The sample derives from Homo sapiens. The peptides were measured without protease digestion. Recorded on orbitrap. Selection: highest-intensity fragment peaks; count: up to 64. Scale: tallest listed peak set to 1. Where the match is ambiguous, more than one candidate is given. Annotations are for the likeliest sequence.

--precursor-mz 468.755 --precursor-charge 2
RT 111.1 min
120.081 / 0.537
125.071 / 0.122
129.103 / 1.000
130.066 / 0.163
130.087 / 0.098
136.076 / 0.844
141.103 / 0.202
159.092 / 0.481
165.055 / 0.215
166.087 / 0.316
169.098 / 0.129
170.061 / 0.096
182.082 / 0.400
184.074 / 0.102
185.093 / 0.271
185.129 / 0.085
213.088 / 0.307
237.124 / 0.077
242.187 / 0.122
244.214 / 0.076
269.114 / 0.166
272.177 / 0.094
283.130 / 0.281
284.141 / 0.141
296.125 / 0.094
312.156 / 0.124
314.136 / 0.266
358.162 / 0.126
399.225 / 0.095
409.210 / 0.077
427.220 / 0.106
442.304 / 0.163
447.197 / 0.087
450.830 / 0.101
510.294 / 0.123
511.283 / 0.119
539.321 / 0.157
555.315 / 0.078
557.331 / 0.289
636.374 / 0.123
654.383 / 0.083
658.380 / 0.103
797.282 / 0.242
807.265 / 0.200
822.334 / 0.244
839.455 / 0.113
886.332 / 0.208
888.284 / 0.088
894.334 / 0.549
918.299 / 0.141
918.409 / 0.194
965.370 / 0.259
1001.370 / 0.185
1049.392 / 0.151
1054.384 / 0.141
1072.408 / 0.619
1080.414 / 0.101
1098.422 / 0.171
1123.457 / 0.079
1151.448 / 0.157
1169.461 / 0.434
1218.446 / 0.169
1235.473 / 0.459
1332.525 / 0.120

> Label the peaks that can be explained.
136.076 [Y immonium], 182.082 [y1], 213.088 [b2], 283.130 [y2], 185.093 [a2], 314.136 [b3], 442.304 [internal-TLKV], 510.294 [y4], 636.374 [b6-H2O], 839.455 [y7], 427.220 [b4], 399.225 [a4], 296.125 [b3-H2O], 654.383 [b6], 555.315 [b5], 409.210 [b4-H2O]

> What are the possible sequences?
PDTLKVTY, probability 99%